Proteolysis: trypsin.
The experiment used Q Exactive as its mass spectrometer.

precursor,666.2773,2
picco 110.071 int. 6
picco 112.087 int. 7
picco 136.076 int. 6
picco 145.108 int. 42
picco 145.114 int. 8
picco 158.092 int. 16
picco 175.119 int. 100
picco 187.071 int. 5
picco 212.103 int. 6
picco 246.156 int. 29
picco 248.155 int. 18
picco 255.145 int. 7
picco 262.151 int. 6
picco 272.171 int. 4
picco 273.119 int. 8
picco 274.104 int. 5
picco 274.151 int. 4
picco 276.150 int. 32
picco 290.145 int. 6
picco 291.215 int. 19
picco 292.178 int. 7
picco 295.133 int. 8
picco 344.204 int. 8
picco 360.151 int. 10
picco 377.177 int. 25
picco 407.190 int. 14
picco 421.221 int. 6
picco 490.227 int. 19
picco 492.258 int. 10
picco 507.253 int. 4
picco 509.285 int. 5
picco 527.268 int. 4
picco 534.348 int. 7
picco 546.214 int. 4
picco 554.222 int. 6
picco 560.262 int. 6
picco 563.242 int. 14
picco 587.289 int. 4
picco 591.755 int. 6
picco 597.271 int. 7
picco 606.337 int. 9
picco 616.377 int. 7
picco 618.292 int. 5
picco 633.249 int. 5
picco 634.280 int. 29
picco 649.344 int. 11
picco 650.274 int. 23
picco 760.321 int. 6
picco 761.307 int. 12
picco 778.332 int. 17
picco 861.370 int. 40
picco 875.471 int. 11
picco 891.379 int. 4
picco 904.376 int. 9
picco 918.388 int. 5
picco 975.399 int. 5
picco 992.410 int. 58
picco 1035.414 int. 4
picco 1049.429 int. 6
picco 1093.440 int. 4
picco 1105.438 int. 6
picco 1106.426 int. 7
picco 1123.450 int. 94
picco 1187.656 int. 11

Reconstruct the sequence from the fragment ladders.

Neutral mass 1330.540 Da (precursor m/z 666.2773, 2+).

We read the y series from the C-terminus, starting from water plus a proton (19.018):
y1 175.119: +156.101 = R
y2 290.145: +115.026 = D
y3 377.177: +87.032 = S
y(n) 563.242: +186.065 = a gap consistent with W, or A + D, or E + G
y(n) 650.274: +87.032 = S
y(n) 778.332: +128.058 = Q
Step from the last y ion to MH+: 553.22 = a gap, left open

b-ion ladder, read starting at the N-terminus, from a single proton (1.007):
b1 276.150: +275.143 = M with the terminal +144.10
b2 407.190: +131.040 = M
b3 554.222: +147.032 = M(+15.99)

That gives [iTRAQ4plex]-MMM[Oxidation]QS[gap 186.065]SDR; these steps do not settle the rest.

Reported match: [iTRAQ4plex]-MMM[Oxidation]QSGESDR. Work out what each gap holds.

GE weighs 186.064, for the gap of 186.065.
Whole peptide: calculated 1330.544 Da, measured 1330.540.

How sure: 98%
Assignments: 112.087 R-NH3 immonium | 145.108 cleaved tag | 158.092 y1-NH3 | 175.119 y1 | 248.155 a1 | 273.119 y2-NH3 | 274.104 int SGE | 276.150 b1 | 290.145 y2 | 360.151 y3-NH3 | 377.177 y3 | 407.190 b2 | 490.227 b3-CH4SO | 546.214 y5-NH3 | 554.222 b3 | 563.242 y5 | 633.249 y6-NH3 | 634.280 precursor-CH4SO 2+ | 650.274 y6 | 760.321 y7-H2O | 761.307 y7-NH3 | 778.332 y7 | 861.370 y8-CH4SO | 891.379 b7-CH4SO | 992.410 y9-CH4SO | 1093.440 b9-CH4SO